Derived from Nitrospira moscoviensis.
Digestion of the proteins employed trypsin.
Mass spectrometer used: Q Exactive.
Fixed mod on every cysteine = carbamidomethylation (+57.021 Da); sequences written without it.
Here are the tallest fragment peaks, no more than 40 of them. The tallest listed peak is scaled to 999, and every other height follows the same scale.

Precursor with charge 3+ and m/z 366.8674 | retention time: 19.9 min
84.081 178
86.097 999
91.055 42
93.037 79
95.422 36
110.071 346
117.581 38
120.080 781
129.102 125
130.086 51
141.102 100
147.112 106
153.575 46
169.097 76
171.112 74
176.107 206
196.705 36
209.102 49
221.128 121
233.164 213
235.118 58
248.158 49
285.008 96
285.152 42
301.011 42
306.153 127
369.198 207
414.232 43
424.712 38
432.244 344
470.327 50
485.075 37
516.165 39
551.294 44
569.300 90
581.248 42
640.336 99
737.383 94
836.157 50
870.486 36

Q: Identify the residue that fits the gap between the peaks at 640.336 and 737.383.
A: The gap amounts to 97.047; the matching residue is proline (P) at residue mass 97.053.

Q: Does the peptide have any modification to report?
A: Nope.

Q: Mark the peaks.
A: y1 = 147.112 | y2 = 248.158 | y4 = 432.244 | y5 = 569.300 | y5 2+ = 285.152 | y6 = 640.336 | y7 = 737.383 | y7 2+ = 369.198 | y1-H2O = 129.102 | y1-NH3 = 130.086 | y4-H2O = 414.232 | y5-H2O = 551.294 | a2 = 233.164 | int PA-CO = 141.102 | int PA = 169.097 | int AH = 209.102 | int HP = 235.118 | int PAH = 306.153 | imm K-NH3 = 84.081 | imm L/I = 86.097 | imm H = 110.071 | imm F = 120.080

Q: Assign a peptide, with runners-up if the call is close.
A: LFTPAHPSTK
Confidence in the match: 99%

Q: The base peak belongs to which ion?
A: The signal at m/z 86.097 is annotated imm L/I: the immonium ion of leucine or isoleucine.